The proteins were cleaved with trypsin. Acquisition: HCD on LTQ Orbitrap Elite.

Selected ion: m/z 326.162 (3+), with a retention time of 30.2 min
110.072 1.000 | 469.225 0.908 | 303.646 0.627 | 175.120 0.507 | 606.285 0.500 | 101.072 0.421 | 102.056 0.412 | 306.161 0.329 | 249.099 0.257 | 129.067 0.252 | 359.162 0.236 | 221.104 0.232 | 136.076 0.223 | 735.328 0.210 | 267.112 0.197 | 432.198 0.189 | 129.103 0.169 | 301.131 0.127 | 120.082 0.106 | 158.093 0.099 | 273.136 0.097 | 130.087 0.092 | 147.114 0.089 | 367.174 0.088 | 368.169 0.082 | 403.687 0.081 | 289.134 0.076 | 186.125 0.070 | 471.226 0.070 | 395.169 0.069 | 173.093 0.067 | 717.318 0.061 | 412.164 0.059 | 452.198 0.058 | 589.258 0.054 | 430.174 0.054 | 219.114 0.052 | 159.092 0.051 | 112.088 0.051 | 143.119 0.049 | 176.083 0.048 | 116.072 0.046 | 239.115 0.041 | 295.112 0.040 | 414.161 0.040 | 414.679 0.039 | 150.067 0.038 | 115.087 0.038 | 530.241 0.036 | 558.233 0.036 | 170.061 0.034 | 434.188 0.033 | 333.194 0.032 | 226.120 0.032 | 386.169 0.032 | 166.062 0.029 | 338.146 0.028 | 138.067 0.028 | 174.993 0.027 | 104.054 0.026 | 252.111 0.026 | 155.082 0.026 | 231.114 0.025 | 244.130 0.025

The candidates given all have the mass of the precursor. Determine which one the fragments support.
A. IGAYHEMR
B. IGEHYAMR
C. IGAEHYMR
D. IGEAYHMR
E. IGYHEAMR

C, which is IGAEHYMR.

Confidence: 0.99
What each peak is:
y1 175.120
y2 306.161
y3 469.225
y4 606.285
y4 2+ 303.646
y5 735.328
y5 2+ 368.169
y6 2+ 403.687
y7 2+ 432.198
y1-NH3 158.093
y2-NH3 289.134
y3-NH3 452.198
y4-NH3 589.258
y5-H2O 717.318
y5-H2O 2+ 359.162
y6-NH3 2+ 395.169
a2 143.119
int. GA-CO 101.072
int. GA 129.067
int. EH-CO 239.115
int. EH-H2O 249.099
int. EH 267.112
int. HY-CO 273.136
int. YM 295.112
int. HY 301.131
int. AEH 338.146
int. EHY-H2O 412.164
int. EHY 430.174
imm. E 102.056
imm. M 104.054
imm. H 110.072
imm. R-NH3 112.088
imm. Y 136.076